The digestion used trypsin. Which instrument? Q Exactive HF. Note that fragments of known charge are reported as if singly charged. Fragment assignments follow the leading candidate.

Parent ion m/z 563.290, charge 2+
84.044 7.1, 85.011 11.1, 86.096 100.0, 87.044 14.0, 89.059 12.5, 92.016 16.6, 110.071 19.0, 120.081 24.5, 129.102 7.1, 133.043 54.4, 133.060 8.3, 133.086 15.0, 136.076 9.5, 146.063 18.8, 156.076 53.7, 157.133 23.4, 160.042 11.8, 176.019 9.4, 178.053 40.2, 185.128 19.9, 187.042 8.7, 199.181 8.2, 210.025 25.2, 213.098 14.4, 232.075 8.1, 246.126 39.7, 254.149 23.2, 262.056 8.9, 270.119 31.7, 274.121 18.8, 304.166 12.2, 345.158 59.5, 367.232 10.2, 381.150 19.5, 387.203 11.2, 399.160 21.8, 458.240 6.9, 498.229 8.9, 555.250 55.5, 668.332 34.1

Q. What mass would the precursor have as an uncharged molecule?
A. Take the m/z, subtract 1.00728, multiply what remains by 2, and you get 1124.565 Da.

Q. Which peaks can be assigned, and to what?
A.
y1+ +H 156.076
y2+ +G 213.098
y3+ +G 270.119
y4+ +E 399.160
y5+ +V 498.229
y6+ +G 555.250
y7+ +I 668.332
b2+ +LA 185.128
b3+ +C(cam) 345.158
b4+ +L 458.240
y4-H2O+ 381.150
a2+ 157.133
internal AC(cam) 232.075
internal C(cam)L-CO 246.126
internal C(cam)L 274.121
internal C(cam)LI 387.203
imm. E-H2O 84.044
imm. L/I 86.096
imm. H 110.071
imm. C(cam) 133.043

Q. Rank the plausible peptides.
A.
* LAC(cam)LIGVEGGH (prob. 99%)

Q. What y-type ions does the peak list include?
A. y1, y2, y3, y4, y5, y6 and y7.

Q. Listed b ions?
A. b2, b3 and b4.

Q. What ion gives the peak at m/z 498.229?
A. mz=498.229; ion=y5+; description=the last 5 residues (VEGGH), charge 1+

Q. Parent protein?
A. Dipeptidase 2 (Dpep2, Q8C255), residues 183 to 193; the same sequence is also encoded elsewhere (other genes: 1).